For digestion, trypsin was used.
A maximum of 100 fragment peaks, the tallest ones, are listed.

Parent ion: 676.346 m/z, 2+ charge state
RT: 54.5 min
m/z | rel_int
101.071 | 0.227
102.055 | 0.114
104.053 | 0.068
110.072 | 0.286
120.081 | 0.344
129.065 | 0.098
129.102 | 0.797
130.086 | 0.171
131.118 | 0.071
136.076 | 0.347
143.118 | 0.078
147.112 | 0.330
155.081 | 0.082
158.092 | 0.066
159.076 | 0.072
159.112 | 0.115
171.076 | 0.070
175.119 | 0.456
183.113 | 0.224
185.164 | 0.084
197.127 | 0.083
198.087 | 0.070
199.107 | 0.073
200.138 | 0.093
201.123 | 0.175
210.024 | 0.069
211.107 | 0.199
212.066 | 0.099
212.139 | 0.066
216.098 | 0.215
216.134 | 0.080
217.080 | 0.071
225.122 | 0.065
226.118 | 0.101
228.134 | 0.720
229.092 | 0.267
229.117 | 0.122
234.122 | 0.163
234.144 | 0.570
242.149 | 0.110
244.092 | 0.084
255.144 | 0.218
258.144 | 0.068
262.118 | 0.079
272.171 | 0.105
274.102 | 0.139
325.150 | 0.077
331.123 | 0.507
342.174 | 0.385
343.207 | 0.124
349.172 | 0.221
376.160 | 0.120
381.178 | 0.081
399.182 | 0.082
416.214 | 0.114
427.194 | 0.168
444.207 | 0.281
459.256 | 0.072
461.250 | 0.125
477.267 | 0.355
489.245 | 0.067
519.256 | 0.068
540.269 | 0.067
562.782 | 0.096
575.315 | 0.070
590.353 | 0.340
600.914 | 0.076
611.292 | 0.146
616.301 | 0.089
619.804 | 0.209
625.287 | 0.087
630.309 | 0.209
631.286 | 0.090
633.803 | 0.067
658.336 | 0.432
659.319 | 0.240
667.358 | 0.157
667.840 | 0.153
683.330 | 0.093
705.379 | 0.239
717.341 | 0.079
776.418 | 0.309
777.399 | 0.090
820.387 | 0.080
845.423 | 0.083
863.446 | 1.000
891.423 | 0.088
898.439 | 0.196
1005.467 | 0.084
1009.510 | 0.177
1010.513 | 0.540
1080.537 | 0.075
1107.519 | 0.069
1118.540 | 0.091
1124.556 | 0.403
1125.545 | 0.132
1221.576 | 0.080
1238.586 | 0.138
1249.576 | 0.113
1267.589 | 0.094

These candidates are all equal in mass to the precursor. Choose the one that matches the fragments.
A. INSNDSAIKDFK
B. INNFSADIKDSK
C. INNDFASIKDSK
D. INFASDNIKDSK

Choice B, INNFSADIKDSK. Count the b and y ions that match: 7 for A, 16 for B, 13 for C and 12 for D.

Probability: 99%
Peak assignments:
ion	m/z
immonium F	120.081
y1-H2O	129.102
y1-NH3	130.086
y1	147.112
internal SA	159.076
a2	200.138
internal DI-CO	201.123
b2-NH3	211.107
y2-H2O	216.134
b2	228.134
internal NN	229.092
internal DI	229.117
internal NF-CO	234.122
y2	234.144
internal NF	262.118
internal SAD	274.102
b3-NH3	325.150
b3	342.174
y3	349.172
internal NNF	376.160
y4-H2O	459.256
a4	461.250
y4	477.267
b4	489.245
y10(2+)	562.782
y5	590.353
y11-NH3(2+)	611.292
y11(2+)	619.804
y6	705.379
y7	776.418
y8	863.446
y9	1010.513
b10	1118.540
y10	1124.556
y11-NH3	1221.576